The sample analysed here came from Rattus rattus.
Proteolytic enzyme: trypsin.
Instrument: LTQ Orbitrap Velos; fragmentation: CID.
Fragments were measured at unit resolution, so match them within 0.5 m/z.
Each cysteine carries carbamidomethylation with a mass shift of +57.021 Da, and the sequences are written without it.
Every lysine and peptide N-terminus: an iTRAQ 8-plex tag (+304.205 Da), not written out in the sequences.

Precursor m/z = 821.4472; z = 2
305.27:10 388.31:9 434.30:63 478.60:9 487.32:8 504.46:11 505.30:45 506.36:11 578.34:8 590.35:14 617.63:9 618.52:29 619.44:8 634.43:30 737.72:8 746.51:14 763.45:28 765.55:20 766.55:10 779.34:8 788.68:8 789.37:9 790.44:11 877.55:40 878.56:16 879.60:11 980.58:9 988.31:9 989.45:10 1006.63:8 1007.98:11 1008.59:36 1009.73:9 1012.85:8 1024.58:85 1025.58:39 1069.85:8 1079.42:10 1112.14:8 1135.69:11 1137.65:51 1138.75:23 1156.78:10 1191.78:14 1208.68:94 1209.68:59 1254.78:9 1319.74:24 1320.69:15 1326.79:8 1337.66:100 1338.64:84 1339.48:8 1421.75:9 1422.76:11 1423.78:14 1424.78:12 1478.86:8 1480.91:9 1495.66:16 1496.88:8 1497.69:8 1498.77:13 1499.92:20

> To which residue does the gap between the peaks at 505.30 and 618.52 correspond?
Between the peaks lies a gap of 113.22, matching leucine or isoleucine (L/I), for which the residue mass is 113.08.

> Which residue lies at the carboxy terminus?
R = arginine.

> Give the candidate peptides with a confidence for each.
1. EALFNEFVAAAR, 99%

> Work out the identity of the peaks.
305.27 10 ?
388.31 9 y4
434.30 63 b1
478.60 9 ?
487.32 8 ?
504.46 11 ?
505.30 45 b2
506.36 11 b2 isotope
578.34 8 ?
590.35 14 a3
617.63 9 ?
618.52 29 b3
619.44 8 b3 isotope
634.43 30 y6
737.72 8 ?
746.51 14 ?
763.45 28 y7
765.55 20 b4
766.55 10 b4 isotope
779.34 8 ?
788.68 8 ?
789.37 9 ?
790.44 11 ?
877.55 40 y8
878.56 16 y8 isotope
879.60 11 ?
980.58 9 a6
988.31 9 ?
989.45 10 ?
1006.63 8 ?
1007.98 11 ?
1008.59 36 b6
1009.73 9 b6 isotope
1012.85 8 ?
1024.58 85 y9
1025.58 39 y9 isotope
1069.85 8 ?
1079.42 10 ?
1112.14 8 ?
1135.69 11 ?
1137.65 51 y10
1138.75 23 y10 isotope
1156.78 10 ?
1191.78 14 ?
1208.68 94 y11
1209.68 59 y11 isotope
1254.78 9 b8
1319.74 24 ?
1320.69 15 ?
1326.79 8 ?
1337.66 100 ?
1338.64 84 ?
1339.48 8 ?
1421.75 9 ?
1422.76 11 ?
1423.78 14 ?
1424.78 12 ?
1478.86 8 ?
1480.91 9 ?
1495.66 16 ?
1496.88 8 ?
1497.69 8 ?
1498.77 13 ?
1499.92 20 ?

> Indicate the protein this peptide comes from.
Transcription elongation regulator 1 (Tcerg1, A0ABK0LU61, Rattus norvegicus), residues 781 to 792.

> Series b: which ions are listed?
b1, b2, b3, b4, b6 and b8.